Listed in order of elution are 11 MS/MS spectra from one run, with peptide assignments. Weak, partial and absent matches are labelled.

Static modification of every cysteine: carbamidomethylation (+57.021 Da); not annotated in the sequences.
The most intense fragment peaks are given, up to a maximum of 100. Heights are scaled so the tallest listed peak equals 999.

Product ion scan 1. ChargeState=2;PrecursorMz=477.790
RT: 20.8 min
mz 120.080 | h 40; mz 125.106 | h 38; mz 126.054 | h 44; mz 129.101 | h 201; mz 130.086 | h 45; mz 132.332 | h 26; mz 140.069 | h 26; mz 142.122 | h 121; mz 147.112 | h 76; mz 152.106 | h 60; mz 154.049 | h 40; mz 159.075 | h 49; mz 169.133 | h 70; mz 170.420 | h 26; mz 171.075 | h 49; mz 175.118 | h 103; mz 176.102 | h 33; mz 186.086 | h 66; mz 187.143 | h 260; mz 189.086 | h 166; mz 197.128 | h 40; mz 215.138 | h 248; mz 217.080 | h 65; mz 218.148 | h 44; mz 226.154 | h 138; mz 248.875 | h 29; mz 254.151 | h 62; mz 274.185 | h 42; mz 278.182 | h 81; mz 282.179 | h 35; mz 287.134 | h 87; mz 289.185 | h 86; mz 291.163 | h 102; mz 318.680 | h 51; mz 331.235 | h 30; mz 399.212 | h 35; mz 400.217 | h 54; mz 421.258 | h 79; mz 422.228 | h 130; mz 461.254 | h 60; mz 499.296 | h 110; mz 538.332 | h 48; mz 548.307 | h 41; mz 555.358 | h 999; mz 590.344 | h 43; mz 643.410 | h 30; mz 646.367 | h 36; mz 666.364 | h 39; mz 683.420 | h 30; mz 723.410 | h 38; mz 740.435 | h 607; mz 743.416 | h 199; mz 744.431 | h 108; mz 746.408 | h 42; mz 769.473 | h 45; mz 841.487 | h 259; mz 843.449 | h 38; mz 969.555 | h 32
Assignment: LTGQPALVR - 99%
Chemical formula: C42H75N13O12 | Bonds covered: 6 of 8 | Measured neutral mass: 953.565 Da
Ion assignments: internal TG 159.075, y1 175.118, internal GQ 186.086, a2 187.143, b2-H2O 197.128, b2 215.138, b3-H2O 254.151, y2 274.185, y5(2+) 278.182, internal PAL 282.179, internal TGQ 287.134, b4 400.217, y5-NH3 538.332, y5 555.358, y6 683.420, y7-NH3 723.410, y7 740.435, y8 841.487

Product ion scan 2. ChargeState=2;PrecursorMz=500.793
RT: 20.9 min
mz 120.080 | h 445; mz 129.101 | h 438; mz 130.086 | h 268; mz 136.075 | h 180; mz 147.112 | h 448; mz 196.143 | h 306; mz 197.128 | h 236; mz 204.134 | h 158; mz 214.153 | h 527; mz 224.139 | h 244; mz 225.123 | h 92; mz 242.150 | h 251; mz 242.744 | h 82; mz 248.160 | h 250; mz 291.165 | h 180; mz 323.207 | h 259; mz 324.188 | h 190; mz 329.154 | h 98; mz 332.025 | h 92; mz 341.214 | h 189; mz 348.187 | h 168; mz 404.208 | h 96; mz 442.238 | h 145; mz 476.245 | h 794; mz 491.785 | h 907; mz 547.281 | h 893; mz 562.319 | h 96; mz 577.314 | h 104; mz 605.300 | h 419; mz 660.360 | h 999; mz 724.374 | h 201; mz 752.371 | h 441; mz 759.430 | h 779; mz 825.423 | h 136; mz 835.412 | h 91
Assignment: QLVLAGAGSGK - 99%
Chemical formula: C43H77N13O14 | Bonds covered: 8 of 10 | Measured neutral mass: 999.571 Da
Ion assignments: y1-H2O 129.101, y1-NH3 130.086, y1 147.112, y2 204.134, a2 214.153, b2-H2O 224.139, b2-NH3 225.123, b2 242.150, y3 291.165, b3-H2O 323.207, b3-NH3 324.188, b3 341.214, y4 348.187, y6 476.245, p-H2O(2+) 491.785, y7 547.281, y8 660.360, y9 759.430

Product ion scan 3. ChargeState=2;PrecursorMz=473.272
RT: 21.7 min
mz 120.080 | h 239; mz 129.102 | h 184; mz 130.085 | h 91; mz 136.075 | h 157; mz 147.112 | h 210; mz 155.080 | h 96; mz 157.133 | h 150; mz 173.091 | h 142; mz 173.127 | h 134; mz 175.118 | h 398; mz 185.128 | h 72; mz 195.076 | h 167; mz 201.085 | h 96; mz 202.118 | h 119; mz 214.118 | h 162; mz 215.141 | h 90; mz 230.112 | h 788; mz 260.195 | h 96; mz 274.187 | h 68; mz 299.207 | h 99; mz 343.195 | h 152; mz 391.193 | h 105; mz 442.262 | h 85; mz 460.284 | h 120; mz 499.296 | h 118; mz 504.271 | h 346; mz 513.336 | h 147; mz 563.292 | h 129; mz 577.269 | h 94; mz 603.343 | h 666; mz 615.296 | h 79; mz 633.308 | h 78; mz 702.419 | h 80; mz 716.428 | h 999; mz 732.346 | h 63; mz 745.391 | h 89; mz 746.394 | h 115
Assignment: TQIVLTDR - 95%
Chemical formula: C40H72N12O14 | Bonds covered: 5 of 7 | Measured neutral mass: 944.529 Da
Ion assignments: y1 175.118, a2 202.118, b2 230.112, b3 343.195, y3 391.193, b4 442.262, y4 504.271, y5 603.343, y6 716.428

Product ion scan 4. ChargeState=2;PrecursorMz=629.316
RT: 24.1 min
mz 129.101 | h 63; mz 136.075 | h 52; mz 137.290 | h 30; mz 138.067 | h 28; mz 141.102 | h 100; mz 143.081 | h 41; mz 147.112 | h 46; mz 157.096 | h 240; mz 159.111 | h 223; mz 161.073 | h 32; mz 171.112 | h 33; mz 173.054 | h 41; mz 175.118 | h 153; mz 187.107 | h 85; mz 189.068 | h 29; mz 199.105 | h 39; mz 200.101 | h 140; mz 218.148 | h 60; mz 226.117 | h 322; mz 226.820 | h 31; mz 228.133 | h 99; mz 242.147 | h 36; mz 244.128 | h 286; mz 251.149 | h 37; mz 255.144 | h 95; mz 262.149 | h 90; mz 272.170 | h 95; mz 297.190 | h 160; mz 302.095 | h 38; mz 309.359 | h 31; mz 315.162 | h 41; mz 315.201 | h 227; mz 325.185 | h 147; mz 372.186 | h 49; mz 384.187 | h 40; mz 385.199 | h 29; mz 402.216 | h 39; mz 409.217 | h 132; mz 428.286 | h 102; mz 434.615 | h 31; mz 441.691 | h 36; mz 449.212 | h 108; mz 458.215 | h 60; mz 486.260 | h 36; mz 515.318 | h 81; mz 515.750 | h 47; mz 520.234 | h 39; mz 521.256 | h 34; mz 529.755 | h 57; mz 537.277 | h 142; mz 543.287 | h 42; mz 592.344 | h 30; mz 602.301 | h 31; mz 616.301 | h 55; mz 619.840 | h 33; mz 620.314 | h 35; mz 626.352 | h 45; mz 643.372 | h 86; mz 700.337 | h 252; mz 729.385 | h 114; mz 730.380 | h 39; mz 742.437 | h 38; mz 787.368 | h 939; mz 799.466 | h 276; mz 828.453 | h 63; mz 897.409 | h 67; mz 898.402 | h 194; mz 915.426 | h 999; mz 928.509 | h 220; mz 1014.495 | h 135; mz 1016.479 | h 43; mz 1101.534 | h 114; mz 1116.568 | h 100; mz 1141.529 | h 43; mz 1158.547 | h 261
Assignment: VGSVQSYQFSR - 99%
Chemical formula: C55H84N16O18 | Bonds covered: 10 of 10 | Measured neutral mass: 1256.617 Da
Ion assignments: a2 129.101, Y immonium 136.075, b2 157.096, internal SV-CO 159.111, y1 175.118, internal SV 187.107, b3-H2O 226.117, internal VQ 228.133, b3 244.128, y2 262.149, internal SVQ 315.162, b4-H2O 325.185, internal GSVQ 372.186, y3 409.217, y7-H2O(2+) 449.212, y7(2+) 458.215, y4 537.277, y5 700.337, y6 787.368, y7-H2O 897.409, y7-NH3 898.402, y7 915.426, y8 1014.495, y9 1101.534, y10-NH3 1141.529, y10 1158.547

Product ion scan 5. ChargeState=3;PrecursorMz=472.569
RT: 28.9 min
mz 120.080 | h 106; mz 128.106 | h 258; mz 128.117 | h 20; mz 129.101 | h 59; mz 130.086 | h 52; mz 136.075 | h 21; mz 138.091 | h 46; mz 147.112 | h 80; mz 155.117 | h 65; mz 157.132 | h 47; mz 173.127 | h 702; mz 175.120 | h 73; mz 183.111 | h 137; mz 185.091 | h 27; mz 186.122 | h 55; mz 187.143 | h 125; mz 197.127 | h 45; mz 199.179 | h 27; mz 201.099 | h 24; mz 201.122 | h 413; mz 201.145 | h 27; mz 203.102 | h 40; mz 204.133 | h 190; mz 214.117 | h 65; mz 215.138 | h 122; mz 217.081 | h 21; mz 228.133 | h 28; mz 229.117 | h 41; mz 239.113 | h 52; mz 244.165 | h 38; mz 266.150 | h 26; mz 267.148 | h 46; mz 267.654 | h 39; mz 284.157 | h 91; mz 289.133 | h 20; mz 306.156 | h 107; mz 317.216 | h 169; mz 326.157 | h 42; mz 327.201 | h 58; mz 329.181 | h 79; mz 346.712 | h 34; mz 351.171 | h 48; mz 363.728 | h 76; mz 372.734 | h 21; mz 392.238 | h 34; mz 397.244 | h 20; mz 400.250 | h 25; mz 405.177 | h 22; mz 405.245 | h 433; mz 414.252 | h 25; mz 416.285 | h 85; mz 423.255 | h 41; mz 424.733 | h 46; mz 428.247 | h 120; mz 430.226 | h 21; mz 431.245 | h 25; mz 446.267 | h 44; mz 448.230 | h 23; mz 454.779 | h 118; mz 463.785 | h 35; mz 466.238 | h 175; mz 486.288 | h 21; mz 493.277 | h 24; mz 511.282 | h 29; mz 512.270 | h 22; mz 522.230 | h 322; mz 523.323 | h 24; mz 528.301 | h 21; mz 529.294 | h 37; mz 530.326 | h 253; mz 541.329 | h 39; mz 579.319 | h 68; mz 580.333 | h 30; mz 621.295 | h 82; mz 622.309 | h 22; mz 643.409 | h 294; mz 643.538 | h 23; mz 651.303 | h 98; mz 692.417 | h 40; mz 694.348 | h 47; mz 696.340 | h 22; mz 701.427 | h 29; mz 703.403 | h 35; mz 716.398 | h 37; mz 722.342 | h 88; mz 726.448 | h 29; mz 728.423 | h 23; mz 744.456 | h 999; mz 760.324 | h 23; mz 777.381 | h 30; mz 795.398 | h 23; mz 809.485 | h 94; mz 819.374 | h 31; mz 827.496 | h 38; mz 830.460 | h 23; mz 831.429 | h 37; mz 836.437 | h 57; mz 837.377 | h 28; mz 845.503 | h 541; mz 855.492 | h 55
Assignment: HTLNIDTVSEMR - 90%
Chemical formula: C58H98N18O21S | Bonds covered: 8 of 11 | Measured neutral mass: 1414.685 Da
Ion assignments: y1 175.120, b2 239.113, y2-NH3 289.133, y2 306.156, b4-H2O 448.230, b4 466.238, y4 522.230, b5 579.319, y5 621.295, b6 694.348, y6 722.342, b7-H2O 777.381, b7 795.398, y7-H2O 819.374, y7 837.377
Probably co-isolated: VTTLNVLGK, charge 2, m/z 472.79; its peaks: y1 147.112, b2 201.122, y2 204.133, y3 317.216, y4 416.285, b5 529.294, y5 530.326, y6 643.409, y7 744.456, y8 845.503

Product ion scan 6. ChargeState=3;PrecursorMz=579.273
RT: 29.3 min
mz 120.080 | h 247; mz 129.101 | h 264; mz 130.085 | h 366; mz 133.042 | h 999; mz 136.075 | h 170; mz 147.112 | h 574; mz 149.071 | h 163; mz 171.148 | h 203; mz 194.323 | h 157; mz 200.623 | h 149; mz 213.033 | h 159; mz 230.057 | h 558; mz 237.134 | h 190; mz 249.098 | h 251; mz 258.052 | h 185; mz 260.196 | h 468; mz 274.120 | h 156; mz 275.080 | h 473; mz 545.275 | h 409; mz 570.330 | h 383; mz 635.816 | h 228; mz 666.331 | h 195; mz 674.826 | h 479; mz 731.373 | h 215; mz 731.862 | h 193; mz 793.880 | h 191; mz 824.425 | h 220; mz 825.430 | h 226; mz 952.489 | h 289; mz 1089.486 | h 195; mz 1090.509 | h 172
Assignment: CNICVHQACYGILK - 99%
Chemical formula: C73H118N22O21S3 | Bonds covered: 7 of 13 | Measured neutral mass: 1734.797 Da
Ion assignments: y1-H2O 129.101, y1-NH3 130.085, a1 133.042, Y immonium 136.075, y1 147.112, internal VH 237.134, b2-NH3 258.052, y2 260.196, internal IC 274.120, b2 275.080, y9(2+) 545.275, y11(2+) 674.826, y12(2+) 731.373, y7 824.425, y7 13C 825.430, y8 952.489

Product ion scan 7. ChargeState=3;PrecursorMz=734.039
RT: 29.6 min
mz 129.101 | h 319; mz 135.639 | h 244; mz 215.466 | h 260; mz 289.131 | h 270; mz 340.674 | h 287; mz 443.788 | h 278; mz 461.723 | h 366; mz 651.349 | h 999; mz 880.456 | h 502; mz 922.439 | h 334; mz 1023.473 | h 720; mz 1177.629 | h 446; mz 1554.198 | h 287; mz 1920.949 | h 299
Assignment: KLGHNEQDTPSLTQPLMYK - 60%
Measured neutral mass: 2199.095 Da
Ion assignments: y1-H2O 129.101, b8(2+) 461.723, y5 651.349, y7 880.456, b8 922.439, b9 1023.473, y10 1177.629

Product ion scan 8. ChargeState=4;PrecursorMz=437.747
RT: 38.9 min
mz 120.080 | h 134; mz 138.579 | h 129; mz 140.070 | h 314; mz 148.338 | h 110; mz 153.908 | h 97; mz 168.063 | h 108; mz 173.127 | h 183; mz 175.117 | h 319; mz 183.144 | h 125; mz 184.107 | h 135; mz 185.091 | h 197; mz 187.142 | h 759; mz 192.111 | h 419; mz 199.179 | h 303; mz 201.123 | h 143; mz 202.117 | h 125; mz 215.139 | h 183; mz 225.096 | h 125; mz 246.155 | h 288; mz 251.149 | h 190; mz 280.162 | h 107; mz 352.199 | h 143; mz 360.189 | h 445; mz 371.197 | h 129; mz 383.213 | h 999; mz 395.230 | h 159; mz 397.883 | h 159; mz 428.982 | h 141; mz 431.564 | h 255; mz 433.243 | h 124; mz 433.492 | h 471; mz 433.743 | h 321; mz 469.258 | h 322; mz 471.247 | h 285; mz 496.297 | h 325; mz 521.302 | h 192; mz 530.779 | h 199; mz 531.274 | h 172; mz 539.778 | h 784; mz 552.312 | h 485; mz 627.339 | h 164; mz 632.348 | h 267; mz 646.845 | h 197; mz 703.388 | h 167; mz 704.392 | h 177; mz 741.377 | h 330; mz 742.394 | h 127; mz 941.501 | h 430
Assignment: QTLLTLHSLNMLHAR - 99%
Chemical formula: C76H130N24O21S | Bonds covered: 11 of 14 | Measured neutral mass: 1746.959 Da
Ion assignments: internal SL-CO 173.127, y1 175.117, internal TL-CO 187.142, y3(2+) 192.111, internal SL 201.123, a2 202.117, internal TL 215.139, internal HS 225.096, y2 246.155, internal LH 251.149, y12(4+) 352.199, y9(3+) 360.189, y6(2+) 371.197, y3 383.213, b7-H2O(2+) 395.230, y10(3+) 397.883, y11(3+) 431.564, p-H2O(4+) 433.243, p-NH3(4+) 433.492, p-NH3(4+) 13C 433.743, y12(3+) 469.258, y8(2+) 471.247, y4 496.297, y9-H2O(2+) 530.779, y9-NH3(2+) 531.274, y9(2+) 539.778, b10-H2O(2+) 552.312, y5 627.339, y11(2+) 646.845, y12(2+) 703.388, y6 741.377, y8 941.501

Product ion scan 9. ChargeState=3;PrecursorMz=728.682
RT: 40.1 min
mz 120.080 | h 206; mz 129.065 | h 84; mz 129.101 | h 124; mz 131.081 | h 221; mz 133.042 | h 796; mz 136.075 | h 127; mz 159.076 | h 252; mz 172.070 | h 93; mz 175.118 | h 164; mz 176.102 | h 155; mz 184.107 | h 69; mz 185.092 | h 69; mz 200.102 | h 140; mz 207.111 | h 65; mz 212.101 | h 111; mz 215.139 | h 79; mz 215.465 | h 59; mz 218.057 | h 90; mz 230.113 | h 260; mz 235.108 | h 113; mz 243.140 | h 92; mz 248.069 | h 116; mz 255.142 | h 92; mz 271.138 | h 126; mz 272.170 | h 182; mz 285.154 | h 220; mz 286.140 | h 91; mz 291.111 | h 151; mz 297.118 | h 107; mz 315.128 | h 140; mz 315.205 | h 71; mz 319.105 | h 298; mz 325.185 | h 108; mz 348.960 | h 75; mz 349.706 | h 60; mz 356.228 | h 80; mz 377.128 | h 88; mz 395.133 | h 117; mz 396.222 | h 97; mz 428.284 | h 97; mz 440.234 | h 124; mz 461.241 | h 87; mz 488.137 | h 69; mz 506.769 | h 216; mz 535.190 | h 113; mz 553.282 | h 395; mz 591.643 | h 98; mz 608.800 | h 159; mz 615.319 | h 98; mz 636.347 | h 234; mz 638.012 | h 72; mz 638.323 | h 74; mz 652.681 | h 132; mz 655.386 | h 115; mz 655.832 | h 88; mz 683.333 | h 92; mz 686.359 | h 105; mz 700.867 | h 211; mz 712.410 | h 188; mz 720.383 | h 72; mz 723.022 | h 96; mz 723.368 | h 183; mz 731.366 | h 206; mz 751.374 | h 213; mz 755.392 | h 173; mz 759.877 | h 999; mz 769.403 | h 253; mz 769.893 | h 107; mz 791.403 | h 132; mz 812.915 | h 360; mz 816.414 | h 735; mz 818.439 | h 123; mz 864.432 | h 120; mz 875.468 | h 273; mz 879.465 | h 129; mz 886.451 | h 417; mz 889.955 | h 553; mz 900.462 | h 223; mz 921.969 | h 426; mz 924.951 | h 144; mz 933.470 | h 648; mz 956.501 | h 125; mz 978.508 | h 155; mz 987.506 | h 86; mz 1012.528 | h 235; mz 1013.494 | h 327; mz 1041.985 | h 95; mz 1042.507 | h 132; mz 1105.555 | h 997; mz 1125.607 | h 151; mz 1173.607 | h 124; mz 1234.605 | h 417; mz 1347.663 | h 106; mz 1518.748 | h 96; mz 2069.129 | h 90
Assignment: TGCSFLGNIEPEKDFSVQR - 99%
Chemical formula: C94H146N26O32S | Bonds covered: 13 of 18 | Measured neutral mass: 2183.024 Da
Ion assignments: F immonium 120.080, a2 131.081, C(cam) immonium 133.042, b2 159.076, internal GN 172.070, y1 175.118, internal SF-CO 207.111, internal GC 218.057, internal SF 235.108, internal CS 248.069, internal LGN 285.154, a3 291.111, b3 319.105, internal CSF-H2O 377.128, internal CSF 395.133, y7(2+) 440.234, b5-H2O 535.190, y9(2+) 553.282, y10-H2O(2+) 608.800, y5 636.347, y12(2+) 731.366, y6 751.374, y13(2+) 759.877, y14(2+) 816.414, y7 879.465, y15(2+) 889.955, y16-NH3(2+) 924.951, y16(2+) 933.470, y17(2+) 1013.494, y18(2+) 1041.985, y9 1105.555, y10 1234.605, y13 1518.748
Probably co-isolated: GATLAFSHGFAIHYNQVVPR, charge 3, m/z 729.05; its peaks: b2 129.065, b3 230.113, y2 272.170, y6 712.410, y7 875.468, y8 1012.528, y9 1125.607, b12 1173.607

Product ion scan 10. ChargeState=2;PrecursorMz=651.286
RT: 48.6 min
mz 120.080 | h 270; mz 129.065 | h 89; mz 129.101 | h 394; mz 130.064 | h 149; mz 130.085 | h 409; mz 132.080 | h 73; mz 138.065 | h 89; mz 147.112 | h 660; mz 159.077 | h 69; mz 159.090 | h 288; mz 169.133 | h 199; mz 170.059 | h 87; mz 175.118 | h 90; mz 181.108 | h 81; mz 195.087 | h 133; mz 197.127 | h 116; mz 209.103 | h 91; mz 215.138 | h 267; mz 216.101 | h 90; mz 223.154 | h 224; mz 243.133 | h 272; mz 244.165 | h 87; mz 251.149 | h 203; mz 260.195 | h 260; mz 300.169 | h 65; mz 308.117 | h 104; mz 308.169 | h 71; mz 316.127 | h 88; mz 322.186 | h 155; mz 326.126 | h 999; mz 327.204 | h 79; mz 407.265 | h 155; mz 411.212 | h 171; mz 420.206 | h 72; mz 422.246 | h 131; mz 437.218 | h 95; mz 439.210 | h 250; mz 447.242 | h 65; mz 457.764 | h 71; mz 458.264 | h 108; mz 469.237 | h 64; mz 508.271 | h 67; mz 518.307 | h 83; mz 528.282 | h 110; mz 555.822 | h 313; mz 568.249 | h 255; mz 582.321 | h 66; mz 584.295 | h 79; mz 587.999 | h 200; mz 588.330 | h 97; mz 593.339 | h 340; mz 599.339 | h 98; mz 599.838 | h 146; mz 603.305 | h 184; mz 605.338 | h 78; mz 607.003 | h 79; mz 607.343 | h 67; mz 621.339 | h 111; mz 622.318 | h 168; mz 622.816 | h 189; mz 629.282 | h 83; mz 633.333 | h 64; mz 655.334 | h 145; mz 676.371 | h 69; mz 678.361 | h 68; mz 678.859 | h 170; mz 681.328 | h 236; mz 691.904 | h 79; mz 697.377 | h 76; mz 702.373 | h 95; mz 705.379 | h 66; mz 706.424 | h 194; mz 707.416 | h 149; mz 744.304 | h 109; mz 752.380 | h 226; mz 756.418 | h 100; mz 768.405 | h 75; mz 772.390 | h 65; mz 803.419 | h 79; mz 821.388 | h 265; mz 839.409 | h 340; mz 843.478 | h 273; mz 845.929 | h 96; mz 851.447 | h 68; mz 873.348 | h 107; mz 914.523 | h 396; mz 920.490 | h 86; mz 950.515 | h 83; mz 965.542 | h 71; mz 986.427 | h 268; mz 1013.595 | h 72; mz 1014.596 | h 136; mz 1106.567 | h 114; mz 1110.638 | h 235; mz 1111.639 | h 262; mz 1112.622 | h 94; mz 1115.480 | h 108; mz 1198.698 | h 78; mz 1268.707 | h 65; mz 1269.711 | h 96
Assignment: WELEDFCFR - 90%
Chemical formula: C60H80N14O17S | Bonds covered: 7 of 8 | Measured neutral mass: 1300.557 Da
Ion assignments: F immonium 120.080, W immonium 159.090, y1 175.118, b2 316.127, y2 322.186, y4 629.282, y5 744.304, y6 873.348, y7 986.427, y8 1115.480
Probably co-isolated: MGHIELASPVAHIWFLK, charge 3, m/z 650.35; its peaks: y1 147.112, y2 260.195, b3 326.126, y3 407.265, b4 439.210, b5 568.249, y4 593.339, y5 706.424, y6 843.478, y7 914.523, y9 1110.638, y11 1268.707

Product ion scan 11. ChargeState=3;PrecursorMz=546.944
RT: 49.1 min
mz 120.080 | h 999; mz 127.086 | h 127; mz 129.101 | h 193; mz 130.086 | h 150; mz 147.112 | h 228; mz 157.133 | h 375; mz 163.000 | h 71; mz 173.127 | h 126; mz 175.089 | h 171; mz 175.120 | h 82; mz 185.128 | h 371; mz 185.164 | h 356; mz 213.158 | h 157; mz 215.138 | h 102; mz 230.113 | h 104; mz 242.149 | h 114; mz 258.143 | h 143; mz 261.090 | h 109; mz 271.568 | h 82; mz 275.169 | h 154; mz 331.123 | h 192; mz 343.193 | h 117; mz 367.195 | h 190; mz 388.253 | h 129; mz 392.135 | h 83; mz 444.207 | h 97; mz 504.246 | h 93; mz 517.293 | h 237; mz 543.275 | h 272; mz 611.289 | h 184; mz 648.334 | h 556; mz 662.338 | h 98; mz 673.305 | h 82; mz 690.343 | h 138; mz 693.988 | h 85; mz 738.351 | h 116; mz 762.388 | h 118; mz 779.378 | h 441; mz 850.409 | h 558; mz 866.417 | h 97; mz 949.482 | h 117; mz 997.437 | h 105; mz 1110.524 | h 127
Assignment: LVSNEFVAMMELQK - 99%
Chemical formula: C72H119N17O22S2 | Bonds covered: 10 of 13 | Measured neutral mass: 1637.810 Da
Ion assignments: F immonium 120.080, y1-H2O 129.101, y1-NH3 130.086, y1 147.112, a2 185.164, b2 213.158, internal LQ 242.149, y2-NH3 258.143, internal ME 261.090, y2 275.169, internal SNE 331.123, y3 388.253, y4 517.293, b5 543.275, y5 648.334, b6-NH3 673.305, b6 690.343, y6 779.378, y7 850.409, y8 949.482

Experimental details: Proteins were proteolysed with trypsin. Instrument: Orbitrap Exploris 480, HCD.